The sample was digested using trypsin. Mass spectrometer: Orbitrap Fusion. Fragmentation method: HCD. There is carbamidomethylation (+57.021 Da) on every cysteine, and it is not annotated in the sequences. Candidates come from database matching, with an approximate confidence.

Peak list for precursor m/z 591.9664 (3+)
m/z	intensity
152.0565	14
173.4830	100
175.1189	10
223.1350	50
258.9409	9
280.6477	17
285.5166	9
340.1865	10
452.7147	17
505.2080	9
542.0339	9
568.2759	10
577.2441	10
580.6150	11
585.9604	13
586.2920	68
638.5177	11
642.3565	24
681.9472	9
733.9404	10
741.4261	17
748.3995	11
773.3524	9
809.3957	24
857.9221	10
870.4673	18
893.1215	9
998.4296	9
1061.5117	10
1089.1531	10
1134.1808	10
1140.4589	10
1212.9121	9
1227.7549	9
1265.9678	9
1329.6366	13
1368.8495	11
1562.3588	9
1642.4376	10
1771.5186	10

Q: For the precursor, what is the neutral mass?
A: From (m/z − 1.00728) × 3 we get 1772.877 Da.

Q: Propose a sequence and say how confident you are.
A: RLESVGVENTEDNRR
Estimated confidence: 99%

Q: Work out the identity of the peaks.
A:
175.1189: y1
223.1350: y3++
280.6477: y4++
452.7147: y7++
585.9604: p-H2O+++
586.2920: p-NH3+++
642.3565: b6
741.4261: b7
773.3524: y6-NH3
809.3957: y14++
870.4673: b8
1329.6366: b12

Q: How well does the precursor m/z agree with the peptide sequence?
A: m/z calculated: 591.9661. Resulting error: +0.5 ppm.